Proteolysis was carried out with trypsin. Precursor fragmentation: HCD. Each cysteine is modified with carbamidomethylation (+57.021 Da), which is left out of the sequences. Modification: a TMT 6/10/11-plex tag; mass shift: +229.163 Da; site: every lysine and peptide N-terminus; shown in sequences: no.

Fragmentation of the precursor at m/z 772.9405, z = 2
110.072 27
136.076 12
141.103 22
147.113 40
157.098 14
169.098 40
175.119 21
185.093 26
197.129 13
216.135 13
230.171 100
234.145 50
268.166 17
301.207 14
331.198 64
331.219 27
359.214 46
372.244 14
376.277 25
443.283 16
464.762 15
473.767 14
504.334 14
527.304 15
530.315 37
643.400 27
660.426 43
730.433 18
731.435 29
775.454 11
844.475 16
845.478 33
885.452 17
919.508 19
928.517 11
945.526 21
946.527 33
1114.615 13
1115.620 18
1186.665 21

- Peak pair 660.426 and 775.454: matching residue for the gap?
  It works out to 115.028, which fits asparagine (N) with deamidation (residue mass 115.027).

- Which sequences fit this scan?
    EPAVSGN(+0.98)GVQK | confident, 99%

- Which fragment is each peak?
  [(376.28, "y1"), (504.33, "y2"), (660.43, "y4"), (775.45, "y5"), (919.51, "y7"), (1186.67, "y10"), (359.21, "b1"), (527.30, "b3"), (885.45, "b7"), (643.40, "y4-NH3"), (331.22, "a1"), (268.17, "int PAV"), (230.17, "intact tag")]